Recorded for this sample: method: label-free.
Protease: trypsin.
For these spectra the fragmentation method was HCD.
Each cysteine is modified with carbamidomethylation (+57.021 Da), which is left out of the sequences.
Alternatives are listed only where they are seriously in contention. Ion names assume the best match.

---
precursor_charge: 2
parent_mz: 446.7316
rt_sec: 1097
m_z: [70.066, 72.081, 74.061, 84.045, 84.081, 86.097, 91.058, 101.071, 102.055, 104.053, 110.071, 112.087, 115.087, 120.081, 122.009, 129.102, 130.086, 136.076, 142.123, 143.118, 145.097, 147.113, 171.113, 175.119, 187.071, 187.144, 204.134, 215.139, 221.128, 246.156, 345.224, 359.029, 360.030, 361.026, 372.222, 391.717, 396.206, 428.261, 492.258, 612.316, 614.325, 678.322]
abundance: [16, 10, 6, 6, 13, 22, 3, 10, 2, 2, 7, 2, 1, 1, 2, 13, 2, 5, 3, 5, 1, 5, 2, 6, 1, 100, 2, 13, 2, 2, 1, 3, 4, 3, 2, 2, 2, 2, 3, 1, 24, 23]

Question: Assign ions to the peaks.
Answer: Imm-V = 72.081, a1 = 74.061, Imm-E-H2O = 84.045, Imm-L/I = 86.097, Imm-E = 102.055, Imm-M = 104.053, Imm-R-NH3 = 112.087, int(IG-CO) = 143.118, int(IG) = 171.113, y1 = 175.119, int(GE) = 187.071, a2 = 187.144, b2 = 215.139, y2 = 246.156, y3 = 345.224, y7^2 = 396.206, y4-CH4SO = 428.261, y4 = 492.258, y6-CH4SO = 614.325, y6 = 678.322

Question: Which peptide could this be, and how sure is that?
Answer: TIGEM(+15.99)VAR
Confidence: confident, 99%
Lower-ranked matches: nothing close